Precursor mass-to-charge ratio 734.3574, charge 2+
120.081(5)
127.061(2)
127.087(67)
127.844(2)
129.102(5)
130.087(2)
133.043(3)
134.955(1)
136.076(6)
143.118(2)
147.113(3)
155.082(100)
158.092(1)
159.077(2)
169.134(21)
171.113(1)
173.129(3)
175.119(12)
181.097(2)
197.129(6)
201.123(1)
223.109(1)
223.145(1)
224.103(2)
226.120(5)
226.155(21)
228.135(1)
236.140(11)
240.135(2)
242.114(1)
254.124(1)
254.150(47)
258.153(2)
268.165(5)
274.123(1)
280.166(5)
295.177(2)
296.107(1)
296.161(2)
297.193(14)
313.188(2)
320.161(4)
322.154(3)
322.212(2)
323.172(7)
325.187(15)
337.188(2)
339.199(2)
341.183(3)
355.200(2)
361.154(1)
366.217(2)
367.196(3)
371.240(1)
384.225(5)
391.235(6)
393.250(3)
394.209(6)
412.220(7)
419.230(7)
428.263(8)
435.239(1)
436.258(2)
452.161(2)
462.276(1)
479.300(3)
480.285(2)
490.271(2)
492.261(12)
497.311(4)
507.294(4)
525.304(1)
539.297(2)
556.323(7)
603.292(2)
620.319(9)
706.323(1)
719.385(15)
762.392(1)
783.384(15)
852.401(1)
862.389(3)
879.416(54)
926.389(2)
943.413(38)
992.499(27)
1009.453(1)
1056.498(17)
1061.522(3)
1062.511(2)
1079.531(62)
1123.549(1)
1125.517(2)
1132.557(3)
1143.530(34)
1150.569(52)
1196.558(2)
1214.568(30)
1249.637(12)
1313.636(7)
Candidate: GPVASIC(+57.02)YQGLM(+15.99)R [high]
Explained intensity: 87%
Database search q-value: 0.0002
Stretches of unproven order: G1-P2
Marked peaks: 175.119 [y1]; 322.154 [y2]; 435.239 [y3]; 492.261 [y4]; 620.319 [y5]; 783.384 [y6]; 943.413 [y7]; 1056.498 [y8]; 1143.530 [y9]; 1214.568 [y10]; 1313.636 [y11]; 155.082 [b2]; 254.150 [b3]; 325.187 [b4]; 412.220 [b5]; 525.304 [b6]; 158.092 [y1-NH3]; 371.240 [y3-CH4SO]; 428.263 [y4-CH4SO]; 556.323 [y5-CH4SO]; 603.292 [y5-NH3]; 719.385 [y6-CH4SO]; 879.416 [y7-CH4SO]; 926.389 [y7-NH3]; 992.499 [y8-CH4SO]; 1079.531 [y9-CH4SO]; 1125.517 [y9-H2O]; 1150.569 [y10-CH4SO]; 1196.558 [y10-H2O]; 1249.637 [y11-CH4SO]; 236.140 [b3-H2O]; 394.209 [b5-H2O]; 507.294 [b6-H2O]; 127.087 [a2]; 226.155 [a3]; 297.193 [a4]; 384.225 [a5]; 497.311 [a6]; 143.118 [int VA-CO]; 159.077 [int AS]; 169.134 [int PV-CO]; 171.113 [int VA]; 173.129 [int SI-CO]; 197.129 [int PV]; 201.123 [int SI]; 268.165 [int PVA]; 274.123 [int IC(+57.02)]; 355.200 [int PVAS]; 361.154 [int SIC(+57.02)]; 452.161 [int C(+57.02)YQ]; 133.043 [Imm-C(cam)]; 136.076 [Imm-Y]

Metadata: Protease for the digest: trypsin. Setup: Q Exactive HF, HCD.